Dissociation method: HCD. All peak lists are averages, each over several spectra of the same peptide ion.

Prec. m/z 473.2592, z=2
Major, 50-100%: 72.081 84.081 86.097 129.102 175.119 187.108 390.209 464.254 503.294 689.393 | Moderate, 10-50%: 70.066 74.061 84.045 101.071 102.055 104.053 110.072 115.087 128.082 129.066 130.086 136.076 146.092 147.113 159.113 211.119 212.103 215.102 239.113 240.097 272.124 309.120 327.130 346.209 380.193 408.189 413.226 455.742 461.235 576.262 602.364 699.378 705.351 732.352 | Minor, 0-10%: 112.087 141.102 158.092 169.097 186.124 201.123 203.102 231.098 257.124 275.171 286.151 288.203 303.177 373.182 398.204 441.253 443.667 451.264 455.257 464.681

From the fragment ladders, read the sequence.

The 2+ precursor ion, m/z 473.2592, has neutral mass 944.504 Da.

y ladder (C-terminus first), start = water + proton (19.018):
y1 175.119: +156.101 = R
y2 303.177: +128.058 = Q
y3 390.209: +87.032 = S
y4 503.294: +113.085 = L/I
y5 602.364: +99.070 = V
y6 689.393: +87.029 = S
From the final y ion to the full peptide (MH+): 256.12 = a mass that would fit Q + Q

From these steps alone: <gap 256.12>SVLSQR. L = Leu or Ile.

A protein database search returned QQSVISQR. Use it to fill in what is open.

- QQ: calculated 256.117, observed 256.12
Calculated mass 944.504 Da; observed 944.504 Da.

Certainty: high
Explained peaks: 175.12 (y1), 303.18 (y2), 390.21 (y3), 503.29 (y4), 602.36 (y5), 689.39 (y6), 257.12 (b2), 158.09 (y1-NH3), 286.15 (y2-NH3), 373.18 (y3-NH3), 239.11 (b2-H2O), 240.10 (b2-NH3), 327.13 (b3-NH3), 101.07 (a1), 464.25 (precursor-H2O++), 159.11 (int. SV-CO), 169.10 (int. SV-H2O), 187.11 (int. SV), 201.12 (int. IS), 72.08 (immonium V), 84.05 (immonium Q-NH3), 86.10 (immonium L/I), 112.09 (immonium R-NH3)